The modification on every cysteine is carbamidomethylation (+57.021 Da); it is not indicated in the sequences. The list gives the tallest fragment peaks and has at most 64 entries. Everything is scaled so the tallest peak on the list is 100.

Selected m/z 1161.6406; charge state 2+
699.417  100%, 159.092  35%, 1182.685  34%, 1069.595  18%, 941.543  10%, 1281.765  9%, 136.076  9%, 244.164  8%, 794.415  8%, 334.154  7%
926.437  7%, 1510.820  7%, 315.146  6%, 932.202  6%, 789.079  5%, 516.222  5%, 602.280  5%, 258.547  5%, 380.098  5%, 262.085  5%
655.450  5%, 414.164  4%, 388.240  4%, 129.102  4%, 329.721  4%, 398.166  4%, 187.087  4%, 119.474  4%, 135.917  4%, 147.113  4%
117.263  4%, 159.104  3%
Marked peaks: y7 699.417 | y9 941.543 | y10 1069.595 | y11 1182.685 | y12 1281.765 | b3 414.164 | b7-H2O 794.415 | Y immonium 136.076
Ranked matches:
- SYYIATLQTVIQEIPGAVVTR [90%]
Precursor mass error: +1.5 ppm
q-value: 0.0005
Protein match: NAD-specific glutamate dehydrogenase (Tb09.160.4310, Q38EX6)
Location: 225-245
Taxon: Trypanosoma brucei
Observed mass: 2321.267 Da

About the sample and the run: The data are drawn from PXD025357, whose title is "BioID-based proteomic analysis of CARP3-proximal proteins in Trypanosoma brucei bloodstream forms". Species of origin: Trypanosoma brucei. Sample details: material: cells; time: bloodstream form. Enzyme used for proteolysis: trypsin. Run on Q Exactive. Note that fragments of known charge are reported as if singly charged.